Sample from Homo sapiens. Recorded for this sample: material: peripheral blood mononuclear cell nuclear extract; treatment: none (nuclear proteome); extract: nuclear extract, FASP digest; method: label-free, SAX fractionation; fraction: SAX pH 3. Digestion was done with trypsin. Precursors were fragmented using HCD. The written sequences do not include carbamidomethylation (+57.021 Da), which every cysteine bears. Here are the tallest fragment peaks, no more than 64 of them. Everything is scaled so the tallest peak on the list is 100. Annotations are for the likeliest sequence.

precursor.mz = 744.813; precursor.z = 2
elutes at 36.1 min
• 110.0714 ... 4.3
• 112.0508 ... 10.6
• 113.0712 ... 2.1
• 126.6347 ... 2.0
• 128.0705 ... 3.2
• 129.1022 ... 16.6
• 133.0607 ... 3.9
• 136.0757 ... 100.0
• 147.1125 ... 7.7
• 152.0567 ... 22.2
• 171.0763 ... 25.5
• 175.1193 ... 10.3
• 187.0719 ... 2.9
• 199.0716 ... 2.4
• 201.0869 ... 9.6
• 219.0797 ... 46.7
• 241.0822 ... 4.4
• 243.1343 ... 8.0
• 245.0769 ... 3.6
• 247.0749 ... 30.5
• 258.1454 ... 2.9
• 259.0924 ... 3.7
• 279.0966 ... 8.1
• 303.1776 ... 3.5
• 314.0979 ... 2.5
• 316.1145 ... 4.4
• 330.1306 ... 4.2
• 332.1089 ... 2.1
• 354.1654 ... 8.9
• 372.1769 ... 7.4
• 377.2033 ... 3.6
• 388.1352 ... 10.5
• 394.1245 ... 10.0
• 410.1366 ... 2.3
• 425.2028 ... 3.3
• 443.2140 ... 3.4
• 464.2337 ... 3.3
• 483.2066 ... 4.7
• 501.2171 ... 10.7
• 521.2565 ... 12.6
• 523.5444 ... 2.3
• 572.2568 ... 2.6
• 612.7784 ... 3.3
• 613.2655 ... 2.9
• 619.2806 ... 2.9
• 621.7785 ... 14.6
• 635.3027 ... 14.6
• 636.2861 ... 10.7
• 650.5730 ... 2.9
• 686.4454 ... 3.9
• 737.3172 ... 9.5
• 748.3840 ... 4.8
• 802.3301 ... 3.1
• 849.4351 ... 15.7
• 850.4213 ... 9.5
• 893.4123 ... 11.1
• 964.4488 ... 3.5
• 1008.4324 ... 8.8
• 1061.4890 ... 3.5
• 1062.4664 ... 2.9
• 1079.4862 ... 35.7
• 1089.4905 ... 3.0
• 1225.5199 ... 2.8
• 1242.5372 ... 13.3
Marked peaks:
mz,ion
129.1022,y1-H2O
136.0757,imm(Y)
147.1125,y1
219.0797,a2
247.0749,b2
258.1454,y2-H2O
279.0966,YN(+0.98) internal
314.0979,N(+0.98)DT-H2O internal
332.1089,N(+0.98)DT internal
377.2033,y3
394.1245,YN(+0.98)D internal
410.1366,b3
464.2337,y4
521.2565,y5
612.7784,y11-H2O^2+
613.2655,y11-NH3^2+
621.7785,y11^2+
635.3027,y6
748.3840,y7
849.4351,y8
964.4488,y9
1061.4890,y10-H2O
1062.4664,y10-NH3
1079.4862,y10
1225.5199,y11-NH3
1242.5372,y11
Candidate: DMYN(+0.98)DTLNGSTEK
Reliability: 98%
PTMs: deamidation on N4 | Calculated mass: 1487.6086 Da | Protein: KH domain-containing RNA-binding protein QKI (QKI, Q96PU8) | Observed mass: 1487.611 Da